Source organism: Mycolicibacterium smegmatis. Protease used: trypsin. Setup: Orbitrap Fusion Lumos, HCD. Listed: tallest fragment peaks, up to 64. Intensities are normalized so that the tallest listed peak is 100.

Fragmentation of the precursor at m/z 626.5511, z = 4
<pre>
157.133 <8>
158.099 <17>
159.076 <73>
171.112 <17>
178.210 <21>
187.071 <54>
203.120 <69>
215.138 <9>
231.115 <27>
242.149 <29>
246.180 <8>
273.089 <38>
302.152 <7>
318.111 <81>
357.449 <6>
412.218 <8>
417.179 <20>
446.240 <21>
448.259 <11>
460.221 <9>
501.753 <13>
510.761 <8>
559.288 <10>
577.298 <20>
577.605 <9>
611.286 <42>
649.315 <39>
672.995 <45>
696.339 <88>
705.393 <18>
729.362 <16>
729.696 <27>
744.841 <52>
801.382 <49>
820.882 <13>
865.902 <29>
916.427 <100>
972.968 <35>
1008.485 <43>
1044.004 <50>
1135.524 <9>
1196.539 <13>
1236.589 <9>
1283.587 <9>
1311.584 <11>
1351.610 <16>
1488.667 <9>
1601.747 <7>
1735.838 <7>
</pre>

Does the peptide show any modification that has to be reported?
No, nothing to report.

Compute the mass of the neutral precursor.
First m/z − 1.00728, then × 4: 2502.175 Da.

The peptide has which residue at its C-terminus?
K = lysine.

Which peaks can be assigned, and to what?
y2 +VK	246.180
y4 +AM	448.259
y5 +E	577.298
y6 +K	705.393
y7^2 +W	446.240
y8^2 +E	510.761
y10 +TD	1236.589
y11 +D	1351.610
y12 +H	1488.667
y12^2	744.841
y13 +L	1601.747
y13^2	801.382
y14^2 +E	865.902
y14^3	577.605
y15^2 +T	916.427
y15^3	611.286
y16^2 +L	972.968
y17^2 +A	1008.485
y18^2 +A	1044.004
y18^3	696.339
y19^3 +V	729.362
b2 +DA	187.071
b3 +M	318.111
b4 +V	417.179
y5-H2O	559.288
y8-H2O^2	501.753
a2	159.076
internal VA	171.112
internal MV-CO	203.120
internal LT	215.138
internal MV	231.115
internal VAA	242.149
internal AMV	302.152
internal KEAM	460.221
y19^3 M+1	729.696

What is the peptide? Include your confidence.
DAMVAALTELHDTDEWKEAMVK [0.99]

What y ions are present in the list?
y2, y4, y5, y6, y7, y8, y10, y11, y12, y13, y14, y15, y16, y17, y18 and y19.